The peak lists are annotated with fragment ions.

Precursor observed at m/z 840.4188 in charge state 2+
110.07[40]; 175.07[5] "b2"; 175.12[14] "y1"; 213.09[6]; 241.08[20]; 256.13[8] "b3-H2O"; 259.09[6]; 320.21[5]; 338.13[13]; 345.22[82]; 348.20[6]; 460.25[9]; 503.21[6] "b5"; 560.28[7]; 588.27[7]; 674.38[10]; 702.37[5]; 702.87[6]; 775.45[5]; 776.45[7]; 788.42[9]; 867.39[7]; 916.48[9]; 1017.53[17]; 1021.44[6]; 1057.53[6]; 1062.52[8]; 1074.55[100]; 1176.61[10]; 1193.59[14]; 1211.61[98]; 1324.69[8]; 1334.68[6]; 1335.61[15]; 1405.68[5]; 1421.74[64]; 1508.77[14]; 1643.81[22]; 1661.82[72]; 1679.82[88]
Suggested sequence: SSVNDIGDDWK[GG]ATR isolated at M+2
Est. probability: 0.90
Next best: none found
Modifications: a diglycine remnant of ubiquitin on K11
Elemental formula: C69H108N22O27
Calculated monoisotopic mass: 1676.7754 Da
Explained intensity: 4%
Backbone bonds with an ion: 3 of 13
Protein match: Avidin (AVD, P02701)
Location: 125-138
Organism: Gallus gallus
Neutral mass: 1678.823 Da (M+2 peak)
Order not fixed by the main ion series: V3-D5, I6-T13

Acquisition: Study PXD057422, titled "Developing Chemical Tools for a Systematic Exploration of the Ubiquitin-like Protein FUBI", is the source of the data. This sample is of Homo sapiens origin. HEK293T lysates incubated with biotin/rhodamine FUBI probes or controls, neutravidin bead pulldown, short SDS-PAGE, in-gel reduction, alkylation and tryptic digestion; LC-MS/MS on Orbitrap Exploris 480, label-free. Conditions of this sample: strain: HEK293T; material: cell lysate pulldown; extract: neutravidin affinity pulldown. The peptides come from proteins digested with trypsin. Analysis was carried out on Orbitrap Exploris 480. These are deconvoluted peaks, so an ion of higher charge, the precursor included, can appear at its 1+ m/z.